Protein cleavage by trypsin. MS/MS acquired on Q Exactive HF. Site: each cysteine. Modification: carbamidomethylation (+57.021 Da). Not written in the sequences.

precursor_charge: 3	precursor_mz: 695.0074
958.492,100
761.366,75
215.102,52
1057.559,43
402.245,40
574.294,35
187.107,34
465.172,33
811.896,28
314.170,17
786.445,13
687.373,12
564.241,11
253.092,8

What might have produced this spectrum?
VDVFTPDDHVGDVIGDLNR - 0.99

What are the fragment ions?
a2 = 187.107; b2 = 215.102; internal-DH = 253.092; b3 = 314.170; y3 = 402.245; internal-PDDH = 465.172; internal-PDDHV = 564.241; y5 = 574.294; y6 = 687.373; y14²⁺ = 761.366; y7 = 786.445; y15²⁺ = 811.896; y9 = 958.492; y10 = 1057.559

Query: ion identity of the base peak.
m/z 958.492 is due to y9, that is, the last 9 residues (GDVIGDLNR), charge 1+.

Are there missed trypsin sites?
None present.

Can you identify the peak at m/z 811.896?
The ion at m/z 811.896 is y15²⁺, corresponding to the last 15 residues (TPDDHVGDVIGDLNR), charge 2+.

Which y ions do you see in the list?
y3, y5, y6, y7, y9, y10, y14 and y15.